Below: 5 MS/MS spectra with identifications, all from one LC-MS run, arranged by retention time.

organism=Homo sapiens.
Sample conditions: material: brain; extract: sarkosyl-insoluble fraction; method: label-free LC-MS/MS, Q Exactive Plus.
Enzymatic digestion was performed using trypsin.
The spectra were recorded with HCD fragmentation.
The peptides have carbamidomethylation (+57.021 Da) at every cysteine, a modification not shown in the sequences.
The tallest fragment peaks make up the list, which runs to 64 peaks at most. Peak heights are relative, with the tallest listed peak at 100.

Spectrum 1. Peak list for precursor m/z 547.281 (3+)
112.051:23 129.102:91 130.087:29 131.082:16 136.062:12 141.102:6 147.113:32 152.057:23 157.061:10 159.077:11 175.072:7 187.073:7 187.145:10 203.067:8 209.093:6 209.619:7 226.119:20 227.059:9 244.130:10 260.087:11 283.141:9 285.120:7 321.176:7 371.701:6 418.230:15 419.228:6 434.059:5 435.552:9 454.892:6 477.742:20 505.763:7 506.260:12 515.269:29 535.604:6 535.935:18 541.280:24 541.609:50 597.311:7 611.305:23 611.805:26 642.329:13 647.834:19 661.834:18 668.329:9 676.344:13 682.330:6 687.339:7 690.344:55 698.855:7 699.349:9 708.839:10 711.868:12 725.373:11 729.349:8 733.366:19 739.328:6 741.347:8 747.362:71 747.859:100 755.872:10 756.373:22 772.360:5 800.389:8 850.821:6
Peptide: [+42.0106]-ASRGATRPNGPNTGNK
Match confidence: 99%
Modifications: acetylation on the N-terminus; Intensity explained: 56%; Stretches of unproven order: A1-R3, G4-R7, P8-N9, P11-N12
Ions assigned:
* 147.113 = y1
* 131.082 = y2²⁺
* 419.228 = y4
* 687.339 = y7
* 642.329 = y13²⁺
* 371.701 = b7²⁺
* 505.763 = b10²⁺
* 611.305 = b12²⁺
* 661.834 = b13²⁺
* 690.344 = b14²⁺
* 747.362 = b15²⁺
* 129.102 = y1-H2O
* 130.087 = y1-NH3
* 244.130 = y2-NH3
* 711.868 = y14-NH3²⁺
* 725.373 = b7-NH3
* 541.280 = parent-H2O³⁺
* 541.609 = parent-NH3³⁺
* 611.805 = b12²⁺ M+1
* 747.859 = b15²⁺ M+1

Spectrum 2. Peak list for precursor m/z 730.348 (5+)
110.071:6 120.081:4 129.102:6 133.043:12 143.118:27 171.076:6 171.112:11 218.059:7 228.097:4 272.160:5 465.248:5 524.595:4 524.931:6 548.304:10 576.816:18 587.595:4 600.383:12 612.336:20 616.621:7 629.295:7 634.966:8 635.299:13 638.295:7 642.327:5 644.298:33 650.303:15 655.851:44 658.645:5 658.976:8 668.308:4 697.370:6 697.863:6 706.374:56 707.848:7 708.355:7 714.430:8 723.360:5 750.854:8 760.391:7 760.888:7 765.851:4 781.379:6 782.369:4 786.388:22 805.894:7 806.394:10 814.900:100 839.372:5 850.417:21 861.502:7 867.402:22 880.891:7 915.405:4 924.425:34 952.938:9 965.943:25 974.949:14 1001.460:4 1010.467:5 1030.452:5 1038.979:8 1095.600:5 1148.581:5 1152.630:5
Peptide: GLTEGLHGFHVHEFGDNTAGCTSAGPHFNPLSRK
Match confidence: 99%
Modifications: only the fixed ones; Intensity explained: 78%; Stretches of unproven order: G1-L2, E4-V11, H12-E13, G15-D16, P26-H27, P30-K34
Ions assigned:
* 600.383 = y5
* 714.430 = y6
* 861.502 = y7
* 1095.600 = y9
* 548.304 = y9²⁺
* 1152.630 = y10
* 576.816 = y10²⁺
* 612.336 = y11²⁺
* 655.851 = y12²⁺
* 706.374 = y13²⁺
* 786.388 = y14²⁺
* 524.595 = y14³⁺
* 814.900 = y15²⁺
* 850.417 = y16²⁺
* 171.112 = b2
* 272.160 = b3
* 1148.581 = b11
* 707.848 = b13²⁺
* 781.379 = b14²⁺
* 867.402 = b16²⁺
* 924.425 = b17²⁺
* 616.621 = b17³⁺
* 974.949 = b18²⁺
* 650.303 = b18³⁺
* 1010.467 = b19²⁺
* 1038.979 = b20²⁺
* 129.102 = y1-H2O
* 697.370 = y13-H2O²⁺
* 697.863 = y13-NH3²⁺
* 805.894 = y15-H2O²⁺
* 806.394 = y15-NH3²⁺
* 965.943 = b18-H2O²⁺
* 1001.460 = b19-H2O²⁺
* 143.118 = a2
* 218.059 = GC internal
* 110.071 = imm. H
* 120.081 = imm. F
* 133.043 = imm. C(cam)
* 524.931 = y14³⁺ M+1
* 708.355 = b13²⁺ M+1

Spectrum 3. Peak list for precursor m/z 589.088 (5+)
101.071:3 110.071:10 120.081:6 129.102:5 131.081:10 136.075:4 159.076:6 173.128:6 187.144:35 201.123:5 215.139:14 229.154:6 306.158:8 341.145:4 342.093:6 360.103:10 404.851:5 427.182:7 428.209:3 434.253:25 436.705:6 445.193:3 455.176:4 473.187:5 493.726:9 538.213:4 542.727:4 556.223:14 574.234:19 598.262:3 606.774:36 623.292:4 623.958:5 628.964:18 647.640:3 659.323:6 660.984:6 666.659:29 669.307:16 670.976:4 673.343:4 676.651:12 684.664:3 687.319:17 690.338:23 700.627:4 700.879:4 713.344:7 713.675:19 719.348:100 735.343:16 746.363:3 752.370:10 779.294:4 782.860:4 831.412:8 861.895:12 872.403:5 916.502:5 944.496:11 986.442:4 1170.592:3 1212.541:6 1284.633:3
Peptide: TIEDDLVSALVRSGCIPENHGEDMRK
Match confidence: 90%
Modifications: only the fixed ones; Intensity explained: 71%; Stretches of unproven order: T1-I2, E3-D5, V11-I16, P17-E18, G21-D23, M24-K26
Ions assigned:
* 434.253 = y3
* 735.343 = y6
* 872.403 = y7
* 436.705 = y7²⁺
* 986.442 = y8
* 493.726 = y8²⁺
* 1212.541 = y10
* 606.774 = y10²⁺
* 404.851 = y10³⁺
* 628.964 = y16³⁺
* 666.659 = y17³⁺
* 690.338 = y18³⁺
* 719.348 = y19³⁺
* 752.370 = y20³⁺
* 215.139 = b2
* 574.234 = b5
* 687.319 = b6
* 129.102 = y1-H2O
* 598.262 = y10-NH3²⁺
* 556.223 = b5-H2O
* 669.307 = b6-H2O
* 187.144 = a2
* 659.323 = a6
* 131.081 = SA-CO internal
* 159.076 = SA internal
* 341.145 = PEN internal
* 342.093 = EDD-H2O internal
* 360.103 = EDD internal
* 473.187 = IEDD internal
* 110.071 = imm. H

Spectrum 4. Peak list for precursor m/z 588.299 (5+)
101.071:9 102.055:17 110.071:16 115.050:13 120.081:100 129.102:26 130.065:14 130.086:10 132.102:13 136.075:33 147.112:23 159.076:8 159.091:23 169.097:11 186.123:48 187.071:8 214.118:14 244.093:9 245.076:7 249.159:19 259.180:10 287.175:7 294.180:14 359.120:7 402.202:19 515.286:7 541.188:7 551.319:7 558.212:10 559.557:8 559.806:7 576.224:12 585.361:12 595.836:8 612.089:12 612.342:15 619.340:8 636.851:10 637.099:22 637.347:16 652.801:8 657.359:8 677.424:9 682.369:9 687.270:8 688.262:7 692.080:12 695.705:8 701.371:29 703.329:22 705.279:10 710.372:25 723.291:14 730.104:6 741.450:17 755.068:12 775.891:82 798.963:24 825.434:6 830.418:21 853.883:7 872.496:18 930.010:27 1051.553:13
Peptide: STNGDTFLGGEDFDQALLRHIVKEFK
Match confidence: 99%
Modifications: none; Intensity explained: 42%; Stretches of unproven order: S1-T6, G10-E11, A16-L17, L18-V22, K23-E24
Ions assigned:
* 147.112 = y1
* 294.180 = y2
* 551.319 = y4
* 585.361 = y9²⁺
* 677.424 = y11²⁺
* 741.450 = y12²⁺
* 798.963 = y13²⁺
* 872.496 = y14²⁺
* 930.010 = y15²⁺
* 682.369 = y17³⁺
* 1051.553 = y18²⁺
* 701.371 = y18³⁺
* 576.224 = b6
* 723.291 = b7
* 129.102 = y1-H2O
* 130.086 = y1-NH3
* 558.212 = b6-H2O
* 705.279 = b7-H2O
* 244.093 = GGE internal
* 359.120 = GGED internal
* 101.071 = imm. Q
* 102.055 = imm. E
* 110.071 = imm. H
* 120.081 = imm. F

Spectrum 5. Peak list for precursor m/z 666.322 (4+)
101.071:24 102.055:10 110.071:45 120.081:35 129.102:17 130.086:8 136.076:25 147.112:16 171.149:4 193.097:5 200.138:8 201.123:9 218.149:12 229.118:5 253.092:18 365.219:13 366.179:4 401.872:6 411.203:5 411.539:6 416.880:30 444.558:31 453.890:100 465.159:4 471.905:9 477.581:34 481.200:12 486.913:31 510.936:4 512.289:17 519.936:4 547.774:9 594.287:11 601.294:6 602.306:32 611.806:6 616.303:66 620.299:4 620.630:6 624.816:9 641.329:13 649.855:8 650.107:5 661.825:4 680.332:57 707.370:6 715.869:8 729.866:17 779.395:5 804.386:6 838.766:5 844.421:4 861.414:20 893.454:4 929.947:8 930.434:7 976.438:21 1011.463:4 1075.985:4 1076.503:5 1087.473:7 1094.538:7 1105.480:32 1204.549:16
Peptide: HDLDLICRAHQVVEDGYEFFAK
Match confidence: 99%
Modifications: only the fixed ones; Intensity explained: 77%; Stretches of unproven order: H1-D2, C7-A9
Ions assigned:
* 147.112 = y1
* 218.149 = y2
* 365.219 = y3
* 512.289 = y4
* 641.329 = y5
* 804.386 = y6
* 861.414 = y7
* 976.438 = y8
* 1105.480 = y9
* 1204.549 = y10
* 253.092 = b2
* 366.179 = b3
* 481.200 = b4
* 594.287 = b5
* 707.370 = b6
* 1094.538 = b9
* 547.774 = b9²⁺
* 616.303 = b10²⁺
* 411.203 = b10³⁺
* 680.332 = b11²⁺
* 453.890 = b11³⁺
* 729.866 = b12²⁺
* 486.913 = b12³⁺
* 779.395 = b13²⁺
* 519.936 = b13³⁺
* 601.294 = b15³⁺
* 929.947 = b16²⁺
* 620.299 = b16³⁺
* 129.102 = y1-H2O
* 130.086 = y1-NH3
* 200.138 = y2-H2O
* 201.123 = y2-NH3
* 1087.473 = y9-H2O
* 661.825 = parent-H2O⁴⁺
* 229.118 = DL internal
* 465.159 = EDGY internal
* 101.071 = imm. Q
* 102.055 = imm. E
* 110.071 = imm. H
* 120.081 = imm. F
* 136.076 = imm. Y
* 411.539 = b10³⁺ M+1
* 620.630 = b16³⁺ M+1